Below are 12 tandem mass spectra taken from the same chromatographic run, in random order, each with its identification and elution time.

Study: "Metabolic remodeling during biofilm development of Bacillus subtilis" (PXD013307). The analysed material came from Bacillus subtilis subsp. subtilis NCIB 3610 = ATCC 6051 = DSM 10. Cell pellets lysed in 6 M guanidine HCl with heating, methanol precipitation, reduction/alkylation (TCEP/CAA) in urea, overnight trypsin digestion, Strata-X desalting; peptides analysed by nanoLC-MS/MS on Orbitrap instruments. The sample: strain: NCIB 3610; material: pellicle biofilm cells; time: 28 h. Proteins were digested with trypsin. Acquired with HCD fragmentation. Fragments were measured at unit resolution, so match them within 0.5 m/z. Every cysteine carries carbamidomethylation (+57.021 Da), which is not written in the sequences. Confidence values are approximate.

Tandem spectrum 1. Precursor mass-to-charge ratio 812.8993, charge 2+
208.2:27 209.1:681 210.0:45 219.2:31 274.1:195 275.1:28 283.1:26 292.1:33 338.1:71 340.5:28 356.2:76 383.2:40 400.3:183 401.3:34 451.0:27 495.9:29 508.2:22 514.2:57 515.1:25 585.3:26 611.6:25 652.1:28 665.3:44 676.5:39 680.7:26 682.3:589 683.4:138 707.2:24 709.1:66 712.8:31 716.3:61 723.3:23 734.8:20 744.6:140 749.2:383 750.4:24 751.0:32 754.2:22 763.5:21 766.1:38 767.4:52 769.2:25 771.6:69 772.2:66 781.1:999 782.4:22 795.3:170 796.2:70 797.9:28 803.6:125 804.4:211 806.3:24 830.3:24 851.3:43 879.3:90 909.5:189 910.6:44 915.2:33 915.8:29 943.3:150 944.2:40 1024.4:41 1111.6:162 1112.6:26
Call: HAM[Oxidation]GTSDNIPANPKR
Estimated probability: 0.99
Ions assigned: 209.1: b(2), 338.1: b(3)-H2O, 356.2: b(3), 383.2: y(3)-NH3, 400.3: y(3), 401.3: y(3) M+1, 585.3: y(5), 682.3: y(6), 683.4: y(6) M+1, 716.3: b(7), 744.6: y(14)++, 795.3: y(7), 796.2: y(7) M+1, 803.6: precursor-H2O++, 830.3: b(8), 909.5: y(8), 910.6: y(8) M+1, 943.3: b(9), 944.2: b(9) M+1, 1111.6: y(10), 1112.6: y(10) M+1
RT: 17.6 min

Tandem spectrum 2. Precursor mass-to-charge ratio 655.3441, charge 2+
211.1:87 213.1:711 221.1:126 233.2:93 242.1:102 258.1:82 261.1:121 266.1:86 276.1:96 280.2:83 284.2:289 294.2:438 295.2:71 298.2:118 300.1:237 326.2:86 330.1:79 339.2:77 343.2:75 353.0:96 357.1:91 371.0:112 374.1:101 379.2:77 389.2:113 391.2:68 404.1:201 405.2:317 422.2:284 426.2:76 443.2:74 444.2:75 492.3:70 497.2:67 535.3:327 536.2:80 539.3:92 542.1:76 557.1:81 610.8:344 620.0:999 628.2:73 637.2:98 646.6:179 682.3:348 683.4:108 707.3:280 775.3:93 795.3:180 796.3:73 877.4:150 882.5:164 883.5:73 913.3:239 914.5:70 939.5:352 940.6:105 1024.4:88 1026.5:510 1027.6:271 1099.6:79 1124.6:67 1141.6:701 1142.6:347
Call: APDSGSLFLQFK
Estimated probability: 0.99
Ions assigned: 266.1: b(3)-H2O, 276.1: y(2)-H2O, 284.2: b(3), 294.2: y(2), 343.2: a(4), 371.0: b(4), 404.1: y(3)-H2O, 405.2: y(3)-NH3, 422.2: y(3), 497.2: b(6)-H2O, 535.3: y(4), 536.2: y(4) M+1, 620.0: y(11)++, 628.2: b(7), 646.6: precursor-H2O++, 682.3: y(5), 683.4: y(5) M+1, 775.3: b(8), 795.3: y(6), 796.3: y(6) M+1, 882.5: y(7), 883.5: y(7) M+1, 939.5: y(8), 940.6: y(8) M+1, 1026.5: y(9), 1027.6: y(9) M+1, 1124.6: y(10)-NH3, 1141.6: y(10), 1142.6: y(10) M+1
RT: 48.0 min

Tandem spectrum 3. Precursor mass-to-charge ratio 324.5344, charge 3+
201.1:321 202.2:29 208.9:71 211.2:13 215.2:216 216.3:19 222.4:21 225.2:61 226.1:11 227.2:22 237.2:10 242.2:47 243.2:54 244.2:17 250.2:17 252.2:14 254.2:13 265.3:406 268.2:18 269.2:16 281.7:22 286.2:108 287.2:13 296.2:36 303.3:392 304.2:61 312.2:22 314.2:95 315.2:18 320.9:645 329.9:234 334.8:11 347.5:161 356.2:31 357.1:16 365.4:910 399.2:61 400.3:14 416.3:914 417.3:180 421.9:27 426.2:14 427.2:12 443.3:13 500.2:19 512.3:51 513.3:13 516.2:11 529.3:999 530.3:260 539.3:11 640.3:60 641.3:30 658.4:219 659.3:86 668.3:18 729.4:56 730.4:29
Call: EIAEILKR
Estimated probability: 0.99
Ions assigned: 215.2: a(2), 222.4: b(4)++, 225.2: b(2)-H2O, 243.2: b(2), 265.3: y(4)++, 286.2: a(3) or y(2)-NH3, 296.2: b(3)-H2O, 303.3: y(2), 314.2: b(3), 329.9: y(5)++, 365.4: y(6)++, 416.3: y(3), 417.3: y(3) M+1, 421.9: y(7)++, 529.3: y(4), 530.3: y(4) M+1, 658.4: y(5), 659.3: y(5) M+1, 729.4: y(6), 730.4: y(6) M+1
RT: 28.8 min

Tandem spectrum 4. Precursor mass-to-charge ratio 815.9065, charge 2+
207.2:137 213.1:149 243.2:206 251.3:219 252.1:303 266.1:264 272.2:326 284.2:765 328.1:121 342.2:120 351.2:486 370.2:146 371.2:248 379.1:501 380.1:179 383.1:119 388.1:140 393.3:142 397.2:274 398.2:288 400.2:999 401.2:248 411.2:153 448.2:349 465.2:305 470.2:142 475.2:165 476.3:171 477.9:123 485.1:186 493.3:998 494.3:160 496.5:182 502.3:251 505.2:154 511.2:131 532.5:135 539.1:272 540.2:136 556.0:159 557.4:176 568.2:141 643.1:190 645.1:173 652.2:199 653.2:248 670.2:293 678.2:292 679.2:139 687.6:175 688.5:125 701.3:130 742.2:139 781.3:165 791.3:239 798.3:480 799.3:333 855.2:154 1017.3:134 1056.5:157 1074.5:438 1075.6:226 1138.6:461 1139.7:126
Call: AGLHNPPM[Oxidation]DDAVIHK
Estimated probability: 0.99
Ions assigned: 266.1: y(2)-H2O, 284.2: y(2), 351.2: a(4), 379.1: b(4), 380.1: b(4) M+1, 397.2: y(3), 465.2: a(5), 475.2: b(5)-H2O, 476.3: b(5)-NH3, 493.3: b(5), 494.3: b(5) M+1, 496.5: y(4), 1138.6: y(10), 1139.7: y(10) M+1
RT: 22.4 min

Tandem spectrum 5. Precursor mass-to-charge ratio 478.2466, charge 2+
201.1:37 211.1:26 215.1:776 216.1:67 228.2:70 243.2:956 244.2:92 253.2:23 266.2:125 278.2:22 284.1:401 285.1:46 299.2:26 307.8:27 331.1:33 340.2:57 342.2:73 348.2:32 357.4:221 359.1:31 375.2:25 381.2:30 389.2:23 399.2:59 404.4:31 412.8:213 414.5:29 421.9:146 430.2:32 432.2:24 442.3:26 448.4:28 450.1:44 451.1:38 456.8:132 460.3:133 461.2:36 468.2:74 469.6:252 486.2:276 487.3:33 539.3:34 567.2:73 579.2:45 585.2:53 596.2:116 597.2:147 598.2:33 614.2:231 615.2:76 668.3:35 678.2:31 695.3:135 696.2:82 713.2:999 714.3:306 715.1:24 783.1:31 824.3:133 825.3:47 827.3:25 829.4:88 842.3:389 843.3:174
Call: IEVQSDHK
Estimated probability: 0.99
Ions assigned: 215.1: a(2), 243.2: b(2), 266.2: y(2)-H2O, 284.1: y(2), 342.2: b(3), 357.4: y(6)++, 381.2: y(3)-H2O, 399.2: y(3), 412.8: y(7)-H2O++, 421.9: y(7)++, 468.2: y(4)-H2O, 486.2: y(4), 487.3: y(4) M+1, 539.3: b(5)-H2O, 596.2: y(5)-H2O, 597.2: y(5)-NH3, 598.2: y(5)-NH3 M+1, 614.2: y(5), 615.2: y(5) M+1, 695.3: y(6)-H2O, 713.2: y(6), 714.3: y(6) M+1, 824.3: y(7)-H2O, 842.3: y(7), 843.3: y(7) M+1
RT: 16.1 min

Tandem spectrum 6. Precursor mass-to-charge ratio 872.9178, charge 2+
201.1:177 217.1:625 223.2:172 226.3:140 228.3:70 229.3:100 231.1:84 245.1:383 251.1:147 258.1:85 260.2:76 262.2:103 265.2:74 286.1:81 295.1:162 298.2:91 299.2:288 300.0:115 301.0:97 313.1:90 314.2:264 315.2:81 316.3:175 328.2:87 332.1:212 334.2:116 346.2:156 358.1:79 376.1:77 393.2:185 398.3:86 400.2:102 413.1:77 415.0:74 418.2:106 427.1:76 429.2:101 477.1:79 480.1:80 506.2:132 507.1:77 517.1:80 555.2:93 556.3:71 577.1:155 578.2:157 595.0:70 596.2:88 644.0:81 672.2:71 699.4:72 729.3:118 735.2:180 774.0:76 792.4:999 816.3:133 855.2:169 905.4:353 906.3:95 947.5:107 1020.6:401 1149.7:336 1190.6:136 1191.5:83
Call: MLSYTEDIGSAAIMSR
Estimated probability: 0.99
Ions assigned: 217.1: a(2), 245.1: b(2), 262.2: y(2), 314.2: b(3)-H2O, 332.1: b(3), 376.1: y(3)-NH3, 393.2: y(3), 477.1: b(4)-H2O, 506.2: y(4), 577.1: y(5), 578.2: b(5)-H2O, 596.2: b(5), 735.2: y(7), 792.4: y(8), 905.4: y(9), 906.3: y(9) M+1, 1020.6: y(10), 1149.7: y(11)
RT: 44.1 min

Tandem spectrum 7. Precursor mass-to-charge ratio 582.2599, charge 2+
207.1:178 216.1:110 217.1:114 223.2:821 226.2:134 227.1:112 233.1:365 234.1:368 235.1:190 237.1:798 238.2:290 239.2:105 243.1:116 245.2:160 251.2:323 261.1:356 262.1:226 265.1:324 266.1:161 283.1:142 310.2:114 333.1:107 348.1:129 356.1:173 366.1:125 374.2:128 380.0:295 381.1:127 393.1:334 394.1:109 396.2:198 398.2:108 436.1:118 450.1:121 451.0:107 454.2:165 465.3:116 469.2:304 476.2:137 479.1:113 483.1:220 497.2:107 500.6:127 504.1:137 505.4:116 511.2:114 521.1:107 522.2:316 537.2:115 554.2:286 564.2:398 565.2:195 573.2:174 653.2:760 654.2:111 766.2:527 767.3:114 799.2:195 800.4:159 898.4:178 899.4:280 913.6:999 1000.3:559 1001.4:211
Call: YSFLMEMDK
Estimated probability: 0.99
Ions assigned: 223.2: a(2), 233.1: b(2)-H2O, 251.2: b(2), 262.1: y(2), 380.0: b(3)-H2O, 393.1: y(3), 394.1: y(3) M+1, 398.2: b(3), 504.1: y(4)-H2O, 511.2: b(4), 522.2: y(4), 573.2: precursor-H2O++, 653.2: y(5), 654.2: y(5) M+1, 766.2: y(6), 767.3: y(6) M+1, 1000.3: y(8), 1001.4: y(8) M+1
RT: 44.6 min

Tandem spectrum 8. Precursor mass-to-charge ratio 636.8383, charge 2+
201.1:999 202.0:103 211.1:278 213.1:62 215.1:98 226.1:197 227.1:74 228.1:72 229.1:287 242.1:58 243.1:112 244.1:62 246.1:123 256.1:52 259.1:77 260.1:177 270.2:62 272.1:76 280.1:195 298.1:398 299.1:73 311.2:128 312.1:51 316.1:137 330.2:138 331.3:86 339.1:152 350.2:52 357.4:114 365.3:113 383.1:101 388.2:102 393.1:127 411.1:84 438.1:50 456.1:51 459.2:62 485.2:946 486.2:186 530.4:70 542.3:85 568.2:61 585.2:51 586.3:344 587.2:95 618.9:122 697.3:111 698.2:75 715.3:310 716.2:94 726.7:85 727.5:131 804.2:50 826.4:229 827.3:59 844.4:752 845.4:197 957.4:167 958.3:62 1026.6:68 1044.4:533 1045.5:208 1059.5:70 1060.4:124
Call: EVSLEETPGALK
Estimated probability: 0.99
Ions assigned: 201.1: a(2), 211.1: b(2)-H2O, 229.1: b(2), 242.1: y(2)-H2O, 243.1: y(2)-NH3, 260.1: y(2), 298.1: b(3)-H2O, 316.1: b(3), 388.2: y(4), 411.1: b(4)-H2O, 485.2: y(5), 486.2: y(5) M+1, 568.2: y(6)-H2O, 586.3: y(6), 587.2: y(6) M+1, 697.3: y(7)-H2O, 715.3: y(7), 716.2: y(7) M+1, 826.4: y(8)-H2O, 844.4: y(8), 845.4: y(8) M+1, 957.4: y(9), 958.3: y(9) M+1, 1044.4: y(10), 1045.5: y(10) M+1
RT: 33.7 min

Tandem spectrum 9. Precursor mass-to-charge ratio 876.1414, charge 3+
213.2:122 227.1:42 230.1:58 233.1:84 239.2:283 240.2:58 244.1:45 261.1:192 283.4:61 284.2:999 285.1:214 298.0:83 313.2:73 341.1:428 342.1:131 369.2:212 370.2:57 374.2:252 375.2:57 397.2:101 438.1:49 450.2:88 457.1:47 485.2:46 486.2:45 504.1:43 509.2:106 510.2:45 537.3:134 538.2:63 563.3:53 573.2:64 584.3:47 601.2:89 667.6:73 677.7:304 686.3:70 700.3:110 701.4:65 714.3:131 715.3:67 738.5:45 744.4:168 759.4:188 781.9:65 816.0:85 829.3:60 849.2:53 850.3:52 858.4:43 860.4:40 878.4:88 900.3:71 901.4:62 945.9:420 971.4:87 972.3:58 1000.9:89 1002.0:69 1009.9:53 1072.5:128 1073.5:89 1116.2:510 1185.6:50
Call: VALIPDQPYLYPALTAAEHIQFR
Estimated probability: 0.98
Ions assigned: 284.2: b(3), 369.2: a(4) or b(7)++, 397.2: b(4), 450.2: y(3), 563.3: y(4), 677.7: y(12)++, 700.3: y(5), 701.4: y(5) M+1, 759.4: y(13)++, 829.3: y(6), 900.3: y(7), 945.9: y(16)++, 971.4: y(8), 972.3: y(8) M+1, 1000.9: y(17)-NH3++ or y(17)-H2O++, 1072.5: y(9), 1073.5: y(9) M+1, 1185.6: y(10)
RT: 61.6 min

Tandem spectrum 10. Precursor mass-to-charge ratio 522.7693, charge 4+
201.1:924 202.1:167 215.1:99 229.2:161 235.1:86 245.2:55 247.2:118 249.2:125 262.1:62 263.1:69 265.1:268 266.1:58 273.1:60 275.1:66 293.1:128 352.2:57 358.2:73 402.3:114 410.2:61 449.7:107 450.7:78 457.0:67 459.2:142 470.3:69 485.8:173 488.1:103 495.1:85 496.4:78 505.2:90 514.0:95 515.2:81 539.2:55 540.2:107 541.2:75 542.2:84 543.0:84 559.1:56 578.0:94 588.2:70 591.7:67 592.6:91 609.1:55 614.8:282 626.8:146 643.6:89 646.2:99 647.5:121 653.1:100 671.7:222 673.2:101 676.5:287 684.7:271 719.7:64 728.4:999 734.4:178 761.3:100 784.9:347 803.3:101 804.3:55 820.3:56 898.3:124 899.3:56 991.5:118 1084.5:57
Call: DIEYLSGQVGKHDMILNR
Estimated probability: 0.99
Ions assigned: 201.1: a(2), 229.2: b(2), 358.2: b(3), 402.3: y(3), 485.8: y(13)+++, 514.0: y(8)++, 515.2: y(4), 542.2: y(9)++, 578.0: y(15)+++, 591.7: y(10)++, 646.2: y(5), 684.7: y(12)++, 728.4: y(13)++, 761.3: y(6), 784.9: y(14)++, 898.3: y(7), 899.3: y(7) M+1
RT: 39.1 min

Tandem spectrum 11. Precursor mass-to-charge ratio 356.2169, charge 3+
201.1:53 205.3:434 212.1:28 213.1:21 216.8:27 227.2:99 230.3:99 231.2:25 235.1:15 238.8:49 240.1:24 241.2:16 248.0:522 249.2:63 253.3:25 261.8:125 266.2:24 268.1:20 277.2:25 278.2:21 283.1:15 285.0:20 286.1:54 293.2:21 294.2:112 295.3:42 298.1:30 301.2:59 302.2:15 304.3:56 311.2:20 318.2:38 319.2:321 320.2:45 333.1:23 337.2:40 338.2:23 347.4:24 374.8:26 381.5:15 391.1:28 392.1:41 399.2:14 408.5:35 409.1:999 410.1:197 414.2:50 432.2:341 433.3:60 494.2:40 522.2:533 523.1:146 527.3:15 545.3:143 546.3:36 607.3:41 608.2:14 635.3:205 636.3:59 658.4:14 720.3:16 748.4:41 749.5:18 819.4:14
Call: RHDIILATK
Estimated probability: 0.99
Ions assigned: 205.3: b(3)++, 248.0: y(2), 261.8: b(4)++, 294.2: b(2), 301.2: y(3)-H2O, 318.2: b(5)++, 319.2: y(3), 374.8: b(6)++, 391.1: b(3)-H2O, 392.1: b(3)-NH3, 409.1: b(3), 432.2: y(4), 433.3: y(4) M+1, 522.2: b(4), 523.1: b(4) M+1, 545.3: y(5), 546.3: y(5) M+1, 635.3: b(5), 636.3: b(5) M+1, 658.4: y(6), 748.4: b(6), 749.5: b(6) M+1
RT: 22.1 min

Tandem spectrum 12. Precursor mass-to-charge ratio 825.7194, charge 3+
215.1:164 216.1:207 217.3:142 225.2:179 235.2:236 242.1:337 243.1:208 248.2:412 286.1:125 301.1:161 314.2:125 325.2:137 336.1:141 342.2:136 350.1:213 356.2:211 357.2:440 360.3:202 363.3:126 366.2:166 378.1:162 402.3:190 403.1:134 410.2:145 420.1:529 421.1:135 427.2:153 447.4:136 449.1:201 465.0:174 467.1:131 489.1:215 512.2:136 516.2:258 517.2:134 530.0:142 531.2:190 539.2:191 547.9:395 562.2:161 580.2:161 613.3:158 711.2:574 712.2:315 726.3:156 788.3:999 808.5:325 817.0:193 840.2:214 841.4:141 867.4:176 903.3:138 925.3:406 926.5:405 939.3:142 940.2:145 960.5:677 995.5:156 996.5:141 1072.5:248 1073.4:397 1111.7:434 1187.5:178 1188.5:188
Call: NTGKDPLNVDSM[Oxidation]DFTLYQGDTK
Estimated probability: 0.99
Ions assigned: 216.1: b(2), 248.2: y(2), 356.2: y(6)++, 420.1: y(4), 421.1: y(4) M+1, 516.2: b(5), 531.2: y(5)-NH3, 547.9: y(5), 613.3: b(6), 711.2: y(6), 712.2: y(6) M+1, 726.3: b(7), 840.2: b(8), 841.4: b(8) M+1, 925.3: y(8), 939.3: b(9), 1072.5: y(9), 1187.5: y(10)
RT: 40.9 min